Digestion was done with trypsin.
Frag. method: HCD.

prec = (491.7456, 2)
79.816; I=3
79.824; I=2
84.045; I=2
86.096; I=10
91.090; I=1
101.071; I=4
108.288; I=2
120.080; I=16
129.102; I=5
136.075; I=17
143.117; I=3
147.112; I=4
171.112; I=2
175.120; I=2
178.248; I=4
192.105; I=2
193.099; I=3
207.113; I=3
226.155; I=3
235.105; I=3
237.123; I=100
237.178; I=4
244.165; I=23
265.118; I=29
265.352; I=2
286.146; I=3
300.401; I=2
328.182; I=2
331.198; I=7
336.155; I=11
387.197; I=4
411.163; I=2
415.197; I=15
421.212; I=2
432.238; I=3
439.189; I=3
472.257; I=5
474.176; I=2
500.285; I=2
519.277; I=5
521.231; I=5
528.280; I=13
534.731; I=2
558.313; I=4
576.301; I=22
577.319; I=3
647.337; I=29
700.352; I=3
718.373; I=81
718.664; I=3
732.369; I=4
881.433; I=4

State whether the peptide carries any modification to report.
No, none to report.

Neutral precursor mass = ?
With 1.00728 as the proton mass, (m/z − 1.00728) × 2 = 981.477 Da.

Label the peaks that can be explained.
147.112 y_1+ | 244.165 y_2+ | 331.198 y_3+ | 519.277 y_5+ | 576.301 y_6+ | 647.337 y_7+ | 718.373 y_8+ | 881.433 y_9+ | 265.118 b_2+ | 336.155 b_3+ | 129.102 y_1-H2O+ | 226.155 y_2-H2O+ | 237.123 a_2+ | 207.113 internal-YA-CO | 235.105 internal-YA | 136.075 imm Y

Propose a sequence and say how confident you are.
1. TYAAGSTSPK - confident

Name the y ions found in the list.
y1, y2, y3, y5, y6, y7, y8 and y9.

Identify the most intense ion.
That's a_2+ at m/z 237.123, in other words the first 2 residues (TY), charge 1+, minus CO.

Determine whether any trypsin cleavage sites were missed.
No missed sites.